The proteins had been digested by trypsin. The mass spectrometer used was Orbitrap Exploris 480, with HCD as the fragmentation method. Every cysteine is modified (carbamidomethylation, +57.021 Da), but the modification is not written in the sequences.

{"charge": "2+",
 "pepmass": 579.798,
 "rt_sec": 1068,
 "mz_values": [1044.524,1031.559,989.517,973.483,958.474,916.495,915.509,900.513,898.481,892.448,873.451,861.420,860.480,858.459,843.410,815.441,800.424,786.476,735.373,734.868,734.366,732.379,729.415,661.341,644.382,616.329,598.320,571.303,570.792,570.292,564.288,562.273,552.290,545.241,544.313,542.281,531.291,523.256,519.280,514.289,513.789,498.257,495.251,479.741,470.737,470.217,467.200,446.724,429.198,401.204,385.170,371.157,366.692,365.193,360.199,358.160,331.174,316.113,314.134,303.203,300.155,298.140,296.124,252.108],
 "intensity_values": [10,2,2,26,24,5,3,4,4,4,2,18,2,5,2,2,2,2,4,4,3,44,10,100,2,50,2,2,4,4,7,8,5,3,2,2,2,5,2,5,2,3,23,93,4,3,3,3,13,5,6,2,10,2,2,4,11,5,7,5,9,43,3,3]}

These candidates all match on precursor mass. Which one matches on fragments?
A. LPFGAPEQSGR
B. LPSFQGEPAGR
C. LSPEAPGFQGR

C = LSPEAPGFQGR.

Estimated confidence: near certain, 99%
Matched peaks:
ion	m/z
y3	360.199
y5	564.288
y6	661.341
y6(2+)	331.174
y7	732.379
y7(2+)	366.692
y8	861.420
y9	958.474
y9(2+)	479.741
y10(2+)	523.256
b5	498.257
y8-H2O	843.410
y9-H2O(2+)	470.737
prec-H2O(2+)	570.792
int(SPE-H2O)	296.124
int(PEA)	298.140
int(SPE)	314.134
int(SPEA)	385.170